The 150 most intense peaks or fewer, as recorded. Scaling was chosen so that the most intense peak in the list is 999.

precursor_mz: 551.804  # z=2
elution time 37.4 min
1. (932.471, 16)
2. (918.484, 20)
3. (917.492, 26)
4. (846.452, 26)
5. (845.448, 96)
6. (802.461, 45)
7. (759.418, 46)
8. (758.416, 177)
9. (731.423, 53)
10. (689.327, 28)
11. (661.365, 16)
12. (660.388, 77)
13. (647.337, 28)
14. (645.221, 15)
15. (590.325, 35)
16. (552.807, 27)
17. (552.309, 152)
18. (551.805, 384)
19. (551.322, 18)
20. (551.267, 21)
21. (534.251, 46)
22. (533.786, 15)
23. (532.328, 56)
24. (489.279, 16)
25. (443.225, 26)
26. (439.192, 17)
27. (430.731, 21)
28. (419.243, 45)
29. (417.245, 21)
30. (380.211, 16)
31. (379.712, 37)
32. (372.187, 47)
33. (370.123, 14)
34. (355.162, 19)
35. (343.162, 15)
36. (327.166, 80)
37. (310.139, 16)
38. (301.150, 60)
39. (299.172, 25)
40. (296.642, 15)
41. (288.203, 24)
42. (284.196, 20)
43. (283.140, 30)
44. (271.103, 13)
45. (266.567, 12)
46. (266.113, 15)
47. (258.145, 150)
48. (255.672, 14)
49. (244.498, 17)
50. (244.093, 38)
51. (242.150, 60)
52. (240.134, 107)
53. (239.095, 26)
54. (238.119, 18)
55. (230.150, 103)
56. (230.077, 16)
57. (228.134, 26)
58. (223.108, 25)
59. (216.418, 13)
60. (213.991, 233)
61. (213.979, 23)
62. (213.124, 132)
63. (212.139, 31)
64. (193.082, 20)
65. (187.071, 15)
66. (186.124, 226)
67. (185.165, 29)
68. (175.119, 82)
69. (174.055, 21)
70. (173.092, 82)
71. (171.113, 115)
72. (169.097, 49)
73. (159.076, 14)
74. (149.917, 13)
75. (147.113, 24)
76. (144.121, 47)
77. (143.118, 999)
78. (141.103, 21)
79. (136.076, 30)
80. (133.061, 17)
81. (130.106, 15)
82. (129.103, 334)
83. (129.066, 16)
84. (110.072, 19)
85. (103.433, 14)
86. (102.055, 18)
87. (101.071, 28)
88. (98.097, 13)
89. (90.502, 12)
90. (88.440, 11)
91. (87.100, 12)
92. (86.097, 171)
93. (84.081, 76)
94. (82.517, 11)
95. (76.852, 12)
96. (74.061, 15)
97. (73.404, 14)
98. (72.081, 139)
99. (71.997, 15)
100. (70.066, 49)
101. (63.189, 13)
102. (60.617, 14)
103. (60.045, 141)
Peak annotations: 175.119 = y1 | 288.203 = y2 | 419.243 = y3 | 532.328 = y4 | 660.388 = y5 | 731.423 = y6 | 802.461 = y7 | 917.492 = y8 | 186.124 = b2 | 301.150 = b3 | 372.187 = b4 | 443.225 = b5 | 169.097 = b2-NH3 | 283.140 = b3-H2O | 355.162 = b4-NH3 | 551.805 = parent 2+ | 84.081 = immonium K-NH3 | 86.097 = immonium L/I | 101.071 = immonium Q | 87.100 = immonium L/I M+1 | 552.309 = parent 2+ M+1 | 552.807 = parent 2+ M+2
Rank 1: GKDAAQIMLR
Reliability: 99%
Next best: -
Modifications: none | Elemental formula: C46H83N15O14S | Share of listed intensity explained: 28% | Backbone bonds with an ion: 8 of 9 | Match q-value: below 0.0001

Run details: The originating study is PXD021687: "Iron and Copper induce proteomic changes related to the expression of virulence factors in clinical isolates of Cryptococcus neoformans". This sample is of Cryptococcus neoformans VNI origin. The protease here was trypsin. The mass spectrometer was Q Exactive HF.